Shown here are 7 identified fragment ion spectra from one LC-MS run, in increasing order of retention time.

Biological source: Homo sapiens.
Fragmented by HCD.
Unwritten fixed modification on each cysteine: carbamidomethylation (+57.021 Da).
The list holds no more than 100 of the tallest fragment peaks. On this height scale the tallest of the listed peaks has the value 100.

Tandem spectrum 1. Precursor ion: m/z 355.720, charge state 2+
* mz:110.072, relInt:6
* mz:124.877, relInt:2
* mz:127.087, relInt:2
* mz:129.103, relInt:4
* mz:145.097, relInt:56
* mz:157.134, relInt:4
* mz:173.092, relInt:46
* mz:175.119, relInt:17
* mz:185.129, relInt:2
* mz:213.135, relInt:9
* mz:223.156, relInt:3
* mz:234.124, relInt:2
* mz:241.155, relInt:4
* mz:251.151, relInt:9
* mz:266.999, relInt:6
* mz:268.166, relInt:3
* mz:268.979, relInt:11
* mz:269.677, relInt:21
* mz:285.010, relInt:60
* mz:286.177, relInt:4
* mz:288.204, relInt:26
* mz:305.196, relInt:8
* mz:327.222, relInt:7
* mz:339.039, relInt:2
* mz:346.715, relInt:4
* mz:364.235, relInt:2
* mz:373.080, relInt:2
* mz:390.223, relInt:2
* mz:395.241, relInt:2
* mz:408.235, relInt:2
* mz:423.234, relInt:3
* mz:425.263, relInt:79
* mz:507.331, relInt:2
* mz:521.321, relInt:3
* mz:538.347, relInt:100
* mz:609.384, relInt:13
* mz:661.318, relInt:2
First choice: TALHLR
Posterior probability: 0.98
Alternative assignments: none in contention
Elemental formula: C31H55N11O8
Identified fragments: 175.119 = y1 | 288.204 = y2 | 425.263 = y3 | 538.347 = y4 | 269.677 = y4 2+ | 609.384 = y5 | 305.196 = y5 2+ | 173.092 = b2 | 286.177 = b3 | 423.234 = b4 | 408.235 = y3-NH3 | 521.321 = y4-NH3 | 268.166 = b3-H2O | 145.097 = a2 | 395.241 = a4 | 346.715 = precursor-H2O 2+ | 157.134 = AL-CO internal | 185.129 = AL internal | 223.156 = LH-CO internal | 251.151 = LH internal | 364.235 = LHL internal | 110.072 = H immonium

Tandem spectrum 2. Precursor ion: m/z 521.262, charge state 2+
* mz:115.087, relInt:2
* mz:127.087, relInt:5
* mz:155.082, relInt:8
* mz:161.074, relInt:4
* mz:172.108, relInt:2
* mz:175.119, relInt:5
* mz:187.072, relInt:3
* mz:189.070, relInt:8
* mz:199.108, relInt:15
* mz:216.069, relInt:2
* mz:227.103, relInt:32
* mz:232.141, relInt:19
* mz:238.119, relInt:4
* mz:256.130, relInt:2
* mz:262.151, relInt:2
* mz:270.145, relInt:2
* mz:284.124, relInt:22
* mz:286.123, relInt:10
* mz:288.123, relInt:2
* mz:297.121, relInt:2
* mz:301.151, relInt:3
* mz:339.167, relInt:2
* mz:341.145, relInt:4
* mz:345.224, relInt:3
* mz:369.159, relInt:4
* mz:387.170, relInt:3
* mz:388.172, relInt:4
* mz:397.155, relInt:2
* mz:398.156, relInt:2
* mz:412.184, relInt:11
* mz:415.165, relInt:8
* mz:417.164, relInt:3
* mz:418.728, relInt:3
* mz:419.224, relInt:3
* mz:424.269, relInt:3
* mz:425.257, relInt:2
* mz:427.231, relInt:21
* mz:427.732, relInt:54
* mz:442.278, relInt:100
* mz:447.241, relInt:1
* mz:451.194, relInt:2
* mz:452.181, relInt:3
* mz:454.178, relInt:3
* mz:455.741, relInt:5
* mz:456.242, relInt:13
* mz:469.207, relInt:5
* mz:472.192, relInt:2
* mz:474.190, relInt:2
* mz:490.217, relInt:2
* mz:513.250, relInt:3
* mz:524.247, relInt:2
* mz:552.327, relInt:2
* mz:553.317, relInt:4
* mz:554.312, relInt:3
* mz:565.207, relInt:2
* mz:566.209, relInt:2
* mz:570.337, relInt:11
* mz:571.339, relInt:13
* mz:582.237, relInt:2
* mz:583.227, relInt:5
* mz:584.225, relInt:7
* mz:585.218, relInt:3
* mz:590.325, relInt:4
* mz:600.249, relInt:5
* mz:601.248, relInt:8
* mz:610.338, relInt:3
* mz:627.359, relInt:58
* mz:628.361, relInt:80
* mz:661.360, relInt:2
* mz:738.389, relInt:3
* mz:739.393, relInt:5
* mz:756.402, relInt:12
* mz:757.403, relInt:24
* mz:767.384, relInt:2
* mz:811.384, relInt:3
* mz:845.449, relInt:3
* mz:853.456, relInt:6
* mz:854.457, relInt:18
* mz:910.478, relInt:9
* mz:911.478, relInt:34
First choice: MGPEGQPLGR
Posterior probability: 0.99
Alternative assignments: none in contention
Elemental formula: C43H72N14O14S
Identified fragments: 175.119 = y1 | 232.141 = y2 | 345.224 = y3 | 442.278 = y4 | 570.337 = y5 | 627.359 = y6 | 756.402 = y7 | 853.456 = y8 | 427.231 = y8 2+ | 910.478 = y9 | 455.741 = y9 2+ | 189.070 = b2 | 286.123 = b3 | 415.165 = b4 | 472.192 = b5 | 600.249 = b6 | 424.269 = y4-H2O | 610.338 = y6-NH3 | 738.389 = y7-H2O | 397.155 = b4-H2O | 454.178 = b5-H2O | 582.237 = b6-H2O | 161.074 = a2 | 387.170 = a4 | 127.087 = GP-CO internal | 155.082 = GP internal | 187.072 = EG internal | 199.108 = PE-CO internal | 227.103 = PE internal | 284.124 = GPE internal | 341.145 = GPEG internal | 412.184 = PEGQ internal

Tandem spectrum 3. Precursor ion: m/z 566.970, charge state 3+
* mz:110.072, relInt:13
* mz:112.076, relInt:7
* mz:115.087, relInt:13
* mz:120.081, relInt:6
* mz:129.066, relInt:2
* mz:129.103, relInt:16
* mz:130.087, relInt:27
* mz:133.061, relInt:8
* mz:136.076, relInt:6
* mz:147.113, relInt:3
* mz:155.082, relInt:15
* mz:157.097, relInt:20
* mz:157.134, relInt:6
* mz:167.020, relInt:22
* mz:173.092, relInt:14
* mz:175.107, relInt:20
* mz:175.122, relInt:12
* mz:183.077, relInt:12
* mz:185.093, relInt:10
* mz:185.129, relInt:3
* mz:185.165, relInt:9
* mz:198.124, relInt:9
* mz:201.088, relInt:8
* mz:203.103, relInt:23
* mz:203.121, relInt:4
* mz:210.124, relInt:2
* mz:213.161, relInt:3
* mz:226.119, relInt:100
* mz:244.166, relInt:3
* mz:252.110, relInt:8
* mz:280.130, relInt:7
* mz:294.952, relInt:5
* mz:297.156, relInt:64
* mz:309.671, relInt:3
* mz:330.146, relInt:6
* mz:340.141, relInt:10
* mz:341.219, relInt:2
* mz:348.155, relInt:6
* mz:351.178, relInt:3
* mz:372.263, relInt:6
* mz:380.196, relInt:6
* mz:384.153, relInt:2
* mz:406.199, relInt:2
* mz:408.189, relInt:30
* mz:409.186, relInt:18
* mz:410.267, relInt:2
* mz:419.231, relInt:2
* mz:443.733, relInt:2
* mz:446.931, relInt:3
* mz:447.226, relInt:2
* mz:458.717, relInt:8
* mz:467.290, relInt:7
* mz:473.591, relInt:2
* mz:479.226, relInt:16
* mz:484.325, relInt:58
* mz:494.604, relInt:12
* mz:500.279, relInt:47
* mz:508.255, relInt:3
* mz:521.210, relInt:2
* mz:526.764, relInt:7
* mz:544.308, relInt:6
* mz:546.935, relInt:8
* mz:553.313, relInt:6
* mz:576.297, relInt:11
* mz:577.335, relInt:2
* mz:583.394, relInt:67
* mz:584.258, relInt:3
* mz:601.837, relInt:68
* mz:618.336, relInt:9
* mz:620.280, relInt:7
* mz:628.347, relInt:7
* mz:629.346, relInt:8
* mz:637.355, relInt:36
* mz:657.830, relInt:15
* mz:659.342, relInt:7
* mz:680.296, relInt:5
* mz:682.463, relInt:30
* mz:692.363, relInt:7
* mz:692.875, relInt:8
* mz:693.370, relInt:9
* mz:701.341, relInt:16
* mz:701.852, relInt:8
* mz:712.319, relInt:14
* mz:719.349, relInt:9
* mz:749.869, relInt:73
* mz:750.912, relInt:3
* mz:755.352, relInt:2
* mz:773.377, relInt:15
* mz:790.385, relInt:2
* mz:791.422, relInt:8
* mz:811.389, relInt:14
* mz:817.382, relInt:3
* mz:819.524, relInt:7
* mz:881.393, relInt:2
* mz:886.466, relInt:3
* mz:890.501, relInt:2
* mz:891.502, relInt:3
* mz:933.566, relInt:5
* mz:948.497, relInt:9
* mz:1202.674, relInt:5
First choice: Q[Deamidated]APQAPGDNHVVPVLR
Posterior probability: 0.95
Alternative assignments: none in contention
Elemental formula: C74H119N23O23
Identified fragments: 175.122 = y1 | 484.325 = y4 | 583.394 = y5 | 682.463 = y6 | 819.524 = y7 | 410.267 = y7 2+ | 933.566 = y8 | 467.290 = y8 2+ | 553.313 = y10 2+ | 1202.674 = y11 | 601.837 = y11 2+ | 637.355 = y12 2+ | 500.279 = y14 3+ | 201.088 = b2 | 544.308 = y10-H2O 2+ | 628.347 = y12-H2O 2+ | 692.875 = y13-NH3 2+ | 183.077 = b2-H2O | 280.130 = b3-H2O | 408.189 = b4-H2O | 479.226 = b5-H2O | 173.092 = a2 | 226.119 = APG internal | 297.156 = APQ internal | 351.178 = NHV internal | 384.153 = PGDN internal | 521.210 = PGDNH internal | 620.280 = PGDNHV internal | 110.072 = H immonium

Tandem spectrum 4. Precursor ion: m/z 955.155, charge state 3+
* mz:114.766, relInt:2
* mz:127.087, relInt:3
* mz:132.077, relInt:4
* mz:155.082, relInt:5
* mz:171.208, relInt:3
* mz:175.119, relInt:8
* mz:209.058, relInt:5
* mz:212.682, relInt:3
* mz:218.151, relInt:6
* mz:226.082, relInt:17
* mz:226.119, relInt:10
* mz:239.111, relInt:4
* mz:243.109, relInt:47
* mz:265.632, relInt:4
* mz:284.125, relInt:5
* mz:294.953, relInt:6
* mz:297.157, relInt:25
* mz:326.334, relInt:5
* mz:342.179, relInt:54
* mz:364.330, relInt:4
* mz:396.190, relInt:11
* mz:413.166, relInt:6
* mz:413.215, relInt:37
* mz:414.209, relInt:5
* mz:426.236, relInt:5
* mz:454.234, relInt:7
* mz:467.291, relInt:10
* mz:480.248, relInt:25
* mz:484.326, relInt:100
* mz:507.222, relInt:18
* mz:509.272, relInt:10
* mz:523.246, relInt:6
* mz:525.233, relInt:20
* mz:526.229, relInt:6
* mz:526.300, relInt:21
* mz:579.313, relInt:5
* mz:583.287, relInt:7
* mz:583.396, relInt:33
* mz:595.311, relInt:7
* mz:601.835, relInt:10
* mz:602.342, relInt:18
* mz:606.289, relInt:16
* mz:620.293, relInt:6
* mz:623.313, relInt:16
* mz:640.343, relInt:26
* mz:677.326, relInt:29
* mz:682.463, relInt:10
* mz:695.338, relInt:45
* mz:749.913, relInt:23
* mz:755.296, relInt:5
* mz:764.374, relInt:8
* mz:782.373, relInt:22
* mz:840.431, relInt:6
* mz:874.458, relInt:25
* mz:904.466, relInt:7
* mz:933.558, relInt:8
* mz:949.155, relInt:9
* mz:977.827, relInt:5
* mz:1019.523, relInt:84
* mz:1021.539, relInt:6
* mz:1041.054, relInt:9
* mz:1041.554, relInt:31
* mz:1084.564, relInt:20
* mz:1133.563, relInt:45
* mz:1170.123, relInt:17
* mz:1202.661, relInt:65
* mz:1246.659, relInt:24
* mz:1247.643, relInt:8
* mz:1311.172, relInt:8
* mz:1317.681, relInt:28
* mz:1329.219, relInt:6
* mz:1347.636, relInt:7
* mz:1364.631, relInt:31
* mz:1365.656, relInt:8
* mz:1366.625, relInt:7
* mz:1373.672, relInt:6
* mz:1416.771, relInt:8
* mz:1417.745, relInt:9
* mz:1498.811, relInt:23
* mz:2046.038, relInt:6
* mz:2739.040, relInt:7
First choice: GPSPGEGISPQSAQAPQAPGDNHVVPVLR picked at isotope +1
Posterior probability: 0.90
Alternative assignments: none in contention
Elemental formula: C123H196N38O41
Identified fragments: 175.119 = y1 | 484.326 = y4 | 583.396 = y5 | 682.463 = y6 | 933.558 = y8 | 467.291 = y8 2+ | 1202.661 = y11 | 601.835 = y11 2+ | 1498.811 = y14 | 749.913 = y14 2+ | 1041.054 = y20 2+ | 1084.564 = y21 2+ | 1311.172 = y26 2+ | 874.458 = y26 3+ | 155.082 = b2 | 396.190 = b5 | 525.233 = b6 | 695.338 = b8 | 782.373 = b9 | 1364.631 = b15 | 507.222 = b6-H2O | 677.326 = b8-H2O | 1347.636 = b15-NH3 | 127.087 = a2 | 949.155 = precursor-NH3 3+ | 226.119 = PQ internal | 284.125 = PGE internal | 297.157 = QAP internal | 426.236 = ISPQ internal | 454.234 = PGEGI internal | 583.287 = PQSAQA internal | 602.342 = y11 2+ isotope | 1041.554 = y20 2+ isotope

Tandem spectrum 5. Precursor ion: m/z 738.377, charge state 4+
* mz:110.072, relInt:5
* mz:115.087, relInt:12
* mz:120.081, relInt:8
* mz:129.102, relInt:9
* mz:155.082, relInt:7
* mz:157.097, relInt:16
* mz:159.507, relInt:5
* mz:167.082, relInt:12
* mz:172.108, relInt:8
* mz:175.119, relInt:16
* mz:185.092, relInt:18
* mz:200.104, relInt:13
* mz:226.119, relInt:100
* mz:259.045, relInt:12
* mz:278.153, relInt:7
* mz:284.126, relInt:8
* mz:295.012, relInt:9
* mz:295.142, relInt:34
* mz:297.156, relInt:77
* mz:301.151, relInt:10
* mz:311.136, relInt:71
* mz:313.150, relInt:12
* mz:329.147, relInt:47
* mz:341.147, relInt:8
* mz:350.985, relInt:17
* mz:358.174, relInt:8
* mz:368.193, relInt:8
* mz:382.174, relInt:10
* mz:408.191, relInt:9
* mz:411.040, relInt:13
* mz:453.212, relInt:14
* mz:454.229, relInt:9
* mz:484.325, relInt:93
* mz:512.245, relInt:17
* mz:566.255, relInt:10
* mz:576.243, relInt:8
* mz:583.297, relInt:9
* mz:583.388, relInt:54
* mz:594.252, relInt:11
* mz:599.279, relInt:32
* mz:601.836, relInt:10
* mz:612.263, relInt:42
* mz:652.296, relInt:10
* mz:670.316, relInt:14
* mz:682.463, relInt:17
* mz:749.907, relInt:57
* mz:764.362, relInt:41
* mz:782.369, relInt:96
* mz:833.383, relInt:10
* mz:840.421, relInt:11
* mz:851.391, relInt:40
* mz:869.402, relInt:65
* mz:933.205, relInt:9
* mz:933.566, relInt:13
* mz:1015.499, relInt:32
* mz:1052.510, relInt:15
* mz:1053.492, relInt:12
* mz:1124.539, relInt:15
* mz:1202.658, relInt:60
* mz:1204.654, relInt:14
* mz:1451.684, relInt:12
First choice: SGPSPGEGISPQSAQAPQAPGDNHVVPVLR picked at isotope +1
Posterior probability: 0.90
Alternative assignments: none in contention
Elemental formula: C126H201N39O43
Identified fragments: 175.119 = y1 | 484.325 = y4 | 583.388 = y5 | 682.463 = y6 | 933.566 = y8 | 1202.658 = y11 | 601.836 = y11 2+ | 749.907 = y14 2+ | 329.147 = b4 | 612.263 = b7 | 782.369 = b9 | 869.402 = b10 | 1451.684 = b16 | 311.136 = b4-H2O | 408.191 = b5-H2O | 594.252 = b7-H2O | 764.362 = b9-H2O | 851.391 = b10-H2O | 301.151 = a4 | 155.082 = GP internal | 157.097 = PS-CO internal | 167.082 = PS-H2O internal | 172.108 = AQ-CO internal | 185.092 = PS internal | 200.104 = AQ internal | 226.119 = PQ internal | 284.126 = PGE internal | 295.142 = SPQ-H2O internal | 297.156 = QAP internal | 313.150 = SPQ internal | 341.147 = PGEG internal | 358.174 = SAQA internal | 368.193 = AQAP internal | 454.229 = PGEGI internal | 512.245 = PQSAQ internal | 566.255 = PQAPGD internal | 110.072 = H immonium

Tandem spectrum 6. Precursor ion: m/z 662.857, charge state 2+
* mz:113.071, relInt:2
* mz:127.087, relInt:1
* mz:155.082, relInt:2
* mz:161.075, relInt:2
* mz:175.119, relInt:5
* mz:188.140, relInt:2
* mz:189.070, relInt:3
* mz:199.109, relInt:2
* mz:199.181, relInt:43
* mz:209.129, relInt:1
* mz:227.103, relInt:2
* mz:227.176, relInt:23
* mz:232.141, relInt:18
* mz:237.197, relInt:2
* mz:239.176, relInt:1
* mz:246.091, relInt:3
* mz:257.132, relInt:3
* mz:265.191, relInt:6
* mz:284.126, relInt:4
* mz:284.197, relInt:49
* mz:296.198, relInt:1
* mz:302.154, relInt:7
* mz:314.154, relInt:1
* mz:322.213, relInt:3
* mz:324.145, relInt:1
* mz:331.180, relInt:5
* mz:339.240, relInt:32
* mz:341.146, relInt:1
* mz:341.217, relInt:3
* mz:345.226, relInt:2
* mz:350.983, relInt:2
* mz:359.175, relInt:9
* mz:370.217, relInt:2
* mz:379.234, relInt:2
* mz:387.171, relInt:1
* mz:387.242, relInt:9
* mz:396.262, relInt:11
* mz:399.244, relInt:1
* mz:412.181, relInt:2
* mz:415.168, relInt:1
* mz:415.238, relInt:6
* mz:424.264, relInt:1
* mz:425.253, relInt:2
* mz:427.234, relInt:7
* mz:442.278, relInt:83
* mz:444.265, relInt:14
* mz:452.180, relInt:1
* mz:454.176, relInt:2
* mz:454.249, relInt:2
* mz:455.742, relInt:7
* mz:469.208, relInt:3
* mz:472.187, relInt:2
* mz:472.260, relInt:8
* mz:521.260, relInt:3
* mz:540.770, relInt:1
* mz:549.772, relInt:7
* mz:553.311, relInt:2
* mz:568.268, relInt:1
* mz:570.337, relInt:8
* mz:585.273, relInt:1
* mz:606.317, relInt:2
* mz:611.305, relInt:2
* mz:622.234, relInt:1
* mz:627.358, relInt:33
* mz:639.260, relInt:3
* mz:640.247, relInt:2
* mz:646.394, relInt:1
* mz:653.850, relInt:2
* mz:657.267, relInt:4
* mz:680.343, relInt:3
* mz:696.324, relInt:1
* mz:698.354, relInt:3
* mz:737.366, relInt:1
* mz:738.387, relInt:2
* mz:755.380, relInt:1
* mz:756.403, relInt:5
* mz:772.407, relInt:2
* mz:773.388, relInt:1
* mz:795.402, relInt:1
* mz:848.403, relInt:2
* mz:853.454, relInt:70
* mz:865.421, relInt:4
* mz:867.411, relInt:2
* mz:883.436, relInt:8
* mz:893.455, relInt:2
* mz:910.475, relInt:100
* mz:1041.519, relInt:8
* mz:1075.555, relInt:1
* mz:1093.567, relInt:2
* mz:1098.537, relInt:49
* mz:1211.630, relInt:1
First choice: LLGMGPEGQPLGR
Posterior probability: 0.99
Alternative assignments: none in contention
Elemental formula: C57H97N17O17S
Identified fragments: 175.119 = y1 | 232.141 = y2 | 345.226 = y3 | 442.278 = y4 | 570.337 = y5 | 627.358 = y6 | 756.403 = y7 | 853.454 = y8 | 427.234 = y8 2+ | 910.475 = y9 | 455.742 = y9 2+ | 1041.519 = y10 | 521.260 = y10 2+ | 1098.537 = y11 | 549.772 = y11 2+ | 1211.630 = y12 | 606.317 = y12 2+ | 227.176 = b2 | 284.197 = b3 | 415.238 = b4 | 472.260 = b5 | 698.354 = b7 | 755.380 = b8 | 883.436 = b9 | 1093.567 = b11 | 425.253 = y4-NH3 | 553.311 = y5-NH3 | 738.387 = y7-H2O | 893.455 = y9-NH3 | 540.770 = y11-H2O 2+ | 454.249 = b5-H2O | 680.343 = b7-H2O | 737.366 = b8-H2O | 865.421 = b9-H2O | 1075.555 = b11-H2O | 199.181 = a2 | 387.242 = a4 | 444.265 = a5 | 653.850 = precursor-H2O 2+ | 127.087 = GP-CO internal | 155.082 = GP internal | 161.075 = GM-CO internal | 189.070 = GM internal | 199.109 = PE-CO internal | 227.103 = PE internal | 246.091 = GMG internal | 284.126 = GPE internal | 302.154 = LGM internal | 341.146 = GPEG internal | 359.175 = LGMG internal | 412.181 = PEGQ internal | 415.168 = MGPE internal

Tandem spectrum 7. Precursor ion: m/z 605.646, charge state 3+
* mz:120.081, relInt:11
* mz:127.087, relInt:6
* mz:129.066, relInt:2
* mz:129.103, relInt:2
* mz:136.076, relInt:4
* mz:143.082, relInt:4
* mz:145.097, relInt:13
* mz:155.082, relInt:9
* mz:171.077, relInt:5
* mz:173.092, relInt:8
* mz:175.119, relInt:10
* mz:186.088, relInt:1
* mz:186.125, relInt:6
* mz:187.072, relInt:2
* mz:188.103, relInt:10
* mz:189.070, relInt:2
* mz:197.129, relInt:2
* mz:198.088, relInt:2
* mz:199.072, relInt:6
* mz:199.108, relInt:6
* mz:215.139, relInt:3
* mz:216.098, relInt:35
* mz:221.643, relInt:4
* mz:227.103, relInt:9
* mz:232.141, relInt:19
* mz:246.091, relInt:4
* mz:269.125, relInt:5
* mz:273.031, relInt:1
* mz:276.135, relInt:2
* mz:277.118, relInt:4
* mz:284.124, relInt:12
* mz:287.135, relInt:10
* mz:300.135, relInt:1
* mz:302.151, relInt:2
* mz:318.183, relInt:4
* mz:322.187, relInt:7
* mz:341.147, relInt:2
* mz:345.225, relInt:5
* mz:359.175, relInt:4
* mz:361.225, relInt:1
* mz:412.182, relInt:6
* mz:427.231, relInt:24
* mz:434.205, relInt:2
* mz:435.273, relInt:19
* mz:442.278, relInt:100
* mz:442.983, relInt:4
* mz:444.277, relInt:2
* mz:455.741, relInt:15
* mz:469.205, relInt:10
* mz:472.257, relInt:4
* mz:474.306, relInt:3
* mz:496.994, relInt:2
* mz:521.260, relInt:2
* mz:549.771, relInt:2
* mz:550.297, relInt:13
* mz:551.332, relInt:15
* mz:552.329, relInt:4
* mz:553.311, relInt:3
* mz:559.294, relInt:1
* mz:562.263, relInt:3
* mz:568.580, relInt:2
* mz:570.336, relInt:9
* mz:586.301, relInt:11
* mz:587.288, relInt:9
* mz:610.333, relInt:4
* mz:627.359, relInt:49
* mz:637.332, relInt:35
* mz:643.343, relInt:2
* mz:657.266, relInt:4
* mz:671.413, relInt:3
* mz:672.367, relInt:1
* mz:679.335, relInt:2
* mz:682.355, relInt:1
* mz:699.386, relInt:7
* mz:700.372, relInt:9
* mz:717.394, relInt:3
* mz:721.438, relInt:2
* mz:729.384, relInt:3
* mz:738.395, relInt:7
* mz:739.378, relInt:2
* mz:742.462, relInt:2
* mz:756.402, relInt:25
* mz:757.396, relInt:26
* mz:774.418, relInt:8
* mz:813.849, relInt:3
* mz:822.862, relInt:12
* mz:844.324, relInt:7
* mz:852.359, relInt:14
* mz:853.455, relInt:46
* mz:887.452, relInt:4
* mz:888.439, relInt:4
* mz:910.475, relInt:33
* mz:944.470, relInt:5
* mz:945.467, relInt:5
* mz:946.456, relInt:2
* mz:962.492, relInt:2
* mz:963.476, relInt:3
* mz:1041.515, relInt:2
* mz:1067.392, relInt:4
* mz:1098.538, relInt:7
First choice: NTAFGLLGMGPEGQPLGR
Posterior probability: 0.99
Alternative assignments: none in contention
Elemental formula: C79H127N23O24S
Identified fragments: 175.119 = y1 | 232.141 = y2 | 345.225 = y3 | 442.278 = y4 | 221.643 = y4 2+ | 570.336 = y5 | 627.359 = y6 | 756.402 = y7 | 853.455 = y8 | 427.231 = y8 2+ | 910.475 = y9 | 455.741 = y9 2+ | 1041.515 = y10 | 521.260 = y10 2+ | 1098.538 = y11 | 549.771 = y11 2+ | 216.098 = b2 | 287.135 = b3 | 434.205 = b4 | 717.394 = b7 | 774.418 = b8 | 553.311 = y5-NH3 | 610.333 = y6-NH3 | 738.395 = y7-H2O | 739.378 = y7-NH3 | 198.088 = b2-H2O | 199.072 = b2-NH3 | 269.125 = b3-H2O | 586.301 = b6-H2O | 587.288 = b6-NH3 | 699.386 = b7-H2O | 700.372 = b7-NH3 | 757.396 = b8-NH3 | 887.452 = b9-H2O | 944.470 = b10-H2O | 188.103 = a2 | 127.087 = GP-CO internal | 145.097 = TA-CO internal | 155.082 = GP internal | 173.092 = TA internal | 186.088 = GQ internal | 187.072 = EG internal | 189.070 = GM internal | 199.108 = PE-CO internal | 227.103 = PE internal | 246.091 = GMG internal | 276.135 = AFG internal | 284.124 = GPE internal | 302.151 = LGM internal | 318.183 = FGL internal | 341.147 = GPEG internal | 359.175 = LGMG internal | 412.182 = PEGQ internal | 120.081 = F immonium | 945.467 = b10-H2O isotope